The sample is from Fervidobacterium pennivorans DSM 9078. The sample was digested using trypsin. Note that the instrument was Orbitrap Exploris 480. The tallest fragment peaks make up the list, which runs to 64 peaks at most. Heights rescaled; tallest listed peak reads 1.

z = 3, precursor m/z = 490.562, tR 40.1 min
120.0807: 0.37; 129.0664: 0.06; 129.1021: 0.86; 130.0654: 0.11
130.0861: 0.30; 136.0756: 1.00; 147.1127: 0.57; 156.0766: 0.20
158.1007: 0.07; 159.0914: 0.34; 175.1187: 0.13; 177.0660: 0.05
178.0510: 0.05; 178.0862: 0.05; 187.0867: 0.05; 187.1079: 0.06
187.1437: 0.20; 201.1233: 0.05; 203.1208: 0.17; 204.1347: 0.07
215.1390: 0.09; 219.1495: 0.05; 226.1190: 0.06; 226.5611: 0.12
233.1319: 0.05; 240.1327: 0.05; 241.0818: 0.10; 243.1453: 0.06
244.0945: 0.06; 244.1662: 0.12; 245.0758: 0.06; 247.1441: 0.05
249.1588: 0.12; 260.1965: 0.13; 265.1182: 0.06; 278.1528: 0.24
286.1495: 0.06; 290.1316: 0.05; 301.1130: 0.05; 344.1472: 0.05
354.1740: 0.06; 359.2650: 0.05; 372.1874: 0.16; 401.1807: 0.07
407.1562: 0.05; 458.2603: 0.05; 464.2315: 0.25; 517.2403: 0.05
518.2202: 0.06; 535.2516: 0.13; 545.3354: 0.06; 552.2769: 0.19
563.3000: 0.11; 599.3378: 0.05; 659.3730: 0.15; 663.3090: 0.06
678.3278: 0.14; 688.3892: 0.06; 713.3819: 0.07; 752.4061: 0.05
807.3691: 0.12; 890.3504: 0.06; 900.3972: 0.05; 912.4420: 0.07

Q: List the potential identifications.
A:
1. KNEYQEDVWMK (99%)

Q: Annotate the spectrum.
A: [(136.0756, "immonium Y"), (129.1021, "y(1)-H2O+"), (147.1127, "y(1)+"), (159.0914, "immonium W"), (130.0861, "y(1)-NH3+"), (464.2315, "y(3)+"), (278.1528, "y(2)+"), (372.1874, "b(3)+"), (678.3278, "y(5)+"), (535.2516, "b(4)+"), (807.3691, "y(6)+"), (563.3000, "y(4)+"), (401.1807, "internal DVW"), (354.1740, "b(3)-H2O+"), (518.2202, "b(4)-NH3+"), (243.1453, "b(2)+"), (226.1190, "b(2)-NH3+"), (890.3504, "b(7)-NH3+"), (245.0758, "internal ED"), (663.3090, "b(5)+"), (244.0945, "internal NE"), (517.2403, "b(4)-H2O+"), (407.1562, "internal NEY"), (344.1472, "internal EDV"), (178.0862, "b(3)-NH3++")]

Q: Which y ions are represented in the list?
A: y1, y2, y3, y4, y5 and y6.